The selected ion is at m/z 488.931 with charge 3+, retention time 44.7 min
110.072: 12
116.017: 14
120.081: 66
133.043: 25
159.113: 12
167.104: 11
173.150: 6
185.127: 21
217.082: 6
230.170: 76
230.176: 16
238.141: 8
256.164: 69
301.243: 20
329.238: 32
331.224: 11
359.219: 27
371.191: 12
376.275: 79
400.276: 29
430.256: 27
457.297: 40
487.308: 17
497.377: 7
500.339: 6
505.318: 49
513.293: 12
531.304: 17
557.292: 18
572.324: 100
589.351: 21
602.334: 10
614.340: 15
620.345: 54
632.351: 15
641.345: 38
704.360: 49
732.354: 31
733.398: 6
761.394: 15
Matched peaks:
572.32: b4+
376.28: y1+
230.17: intact tag
620.35: y3+
704.36: a5+
505.32: y2+
457.30: b3+
329.24: b1+
732.35: b5+
400.28: b2+
133.04: Imm-C(cam)
301.24: a1+
487.31: y2-H2O+
602.33: y3-H2O+
Rank 1: (+229.16)-VAGDC(+57.02)LDEK(+229.16)
Confidence: 0.99
Explained intensity: 56%; Backbone bonds with an ion: 8 of 8; Source protein: Leucine-rich repeat-containing protein 59 (LRRC59, Q96AG4); Observed mass: 1463.771 Da; Order not fixed by the main ion series: none

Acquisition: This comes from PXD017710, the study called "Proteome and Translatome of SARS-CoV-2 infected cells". Organism(s): Homo sapiens. Recorded for this sample: run type: fraction series; material: cells; fraction: 1. Digestion protease: trypsin. Acquisition: HCD on Q Exactive HF.